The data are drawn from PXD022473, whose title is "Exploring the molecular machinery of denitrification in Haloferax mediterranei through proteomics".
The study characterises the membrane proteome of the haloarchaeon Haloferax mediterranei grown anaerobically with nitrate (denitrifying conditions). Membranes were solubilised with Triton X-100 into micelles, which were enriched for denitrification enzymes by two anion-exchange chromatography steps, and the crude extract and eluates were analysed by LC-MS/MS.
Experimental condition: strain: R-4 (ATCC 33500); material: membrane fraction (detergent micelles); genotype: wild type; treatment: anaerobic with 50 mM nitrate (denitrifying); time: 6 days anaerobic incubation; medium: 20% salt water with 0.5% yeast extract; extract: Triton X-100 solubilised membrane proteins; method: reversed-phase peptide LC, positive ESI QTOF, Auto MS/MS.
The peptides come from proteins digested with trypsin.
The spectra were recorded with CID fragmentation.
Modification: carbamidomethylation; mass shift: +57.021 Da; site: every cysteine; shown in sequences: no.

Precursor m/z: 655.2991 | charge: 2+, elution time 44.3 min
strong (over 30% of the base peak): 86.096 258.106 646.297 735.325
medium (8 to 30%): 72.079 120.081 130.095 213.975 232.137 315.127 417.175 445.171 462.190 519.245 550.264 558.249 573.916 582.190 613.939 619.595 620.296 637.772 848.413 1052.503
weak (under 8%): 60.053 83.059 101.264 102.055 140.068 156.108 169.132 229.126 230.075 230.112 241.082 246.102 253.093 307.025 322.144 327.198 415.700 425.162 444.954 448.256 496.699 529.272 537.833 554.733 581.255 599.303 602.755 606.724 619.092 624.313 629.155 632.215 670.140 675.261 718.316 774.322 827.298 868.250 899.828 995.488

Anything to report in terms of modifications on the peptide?
Nope.

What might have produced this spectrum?
1. QEGFLDTATDGR: 0.90

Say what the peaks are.
86.10 [Imm-L/I], 102.06 [Imm-E], 120.08 [Imm-F], 230.11 [a2], 232.14 [y2], 241.08 [b2-NH3], 258.11 [b2], 315.13 [b3], 415.70 [y8-H2O 2+], 445.17 [b4-NH3], 462.19 [b4], 519.25 [y5], 558.25 [b5-NH3], 620.30 [y6], 646.30 [parent-H2O 2+], 735.33 [y7], 774.32 [b7-NH3], 848.41 [y8], 995.49 [y9], 1052.50 [y10]

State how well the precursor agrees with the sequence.
Theory gives m/z 655.3046; the error is then -8.4 ppm.

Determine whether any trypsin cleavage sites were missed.
Zero.

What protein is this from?
Phosphodiesterase (HFX_1589, I3R4Y5), residues 265 to 276.